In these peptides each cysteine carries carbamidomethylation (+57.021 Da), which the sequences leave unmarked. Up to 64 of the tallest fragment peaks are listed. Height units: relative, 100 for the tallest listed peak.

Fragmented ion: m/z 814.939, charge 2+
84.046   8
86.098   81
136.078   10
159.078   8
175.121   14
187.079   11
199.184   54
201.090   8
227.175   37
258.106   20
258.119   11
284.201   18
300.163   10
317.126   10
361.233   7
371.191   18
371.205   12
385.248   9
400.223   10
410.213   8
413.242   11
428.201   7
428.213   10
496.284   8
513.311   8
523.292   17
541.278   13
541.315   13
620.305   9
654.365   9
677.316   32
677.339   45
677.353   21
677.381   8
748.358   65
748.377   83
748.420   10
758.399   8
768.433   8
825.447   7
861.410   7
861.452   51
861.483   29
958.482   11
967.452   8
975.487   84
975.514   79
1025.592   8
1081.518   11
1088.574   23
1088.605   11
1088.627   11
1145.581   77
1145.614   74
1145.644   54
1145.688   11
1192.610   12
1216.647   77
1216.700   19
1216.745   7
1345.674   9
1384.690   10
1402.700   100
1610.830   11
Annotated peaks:
* 86.10 = immonium L/I
* 175.12 = y1
* 199.18 = a2
* 227.18 = b2
* 258.11 = int GEA
* 284.20 = b3
* 317.13 = int GMQ
* 371.19 = int LGEA
* 413.24 = b4
* 523.29 = b6-18
* 677.34 = y6
* 748.38 = y7
* 758.40 = y15^2
* 768.43 = b8
* 861.45 = y8
* 958.48 = y9-17
* 975.51 = y9
* 1088.57 = y10
* 1145.61 = y11
* 1216.65 = y12
* 1345.67 = y13
* 1384.69 = y14-18
* 1402.70 = y14
Best candidate: ILGEAGLNIAGMQVSR [99%]
Molecular formula: C69H121N21O22S; Share of listed intensity explained: 55%; Bonds covered: 11 of 15; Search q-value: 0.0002; Observed mass: 1627.863 Da

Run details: The sample was taken from Streptomyces globisporus. Streptomyces isolates from the rhizosphere of wild medicinal plants are screened for novel bioactive compounds, with shotgun proteomics used to support discovery and characterization. Isolates were grown in ISP-4 broth for three days and their intracellular proteins were profiled. Mycelium sonicated in ammonium bicarbonate, TCA/acetone precipitation, DTT reduction, iodoacetamide alkylation, trypsin/LysC digestion; microflow C18 LC (90 min gradient) on a TripleTOF 5600, positive ESI, data-dependent acquisition. The sample: material: mycelium; setting: rhizosphere isolate of wild medicinal plants; medium: ISP-4 broth; time: 3 days growth; extract: intracellular proteins, tryptic digest. The peptides result from digestion with trypsin. Acquisition instrument: TripleTOF 5600.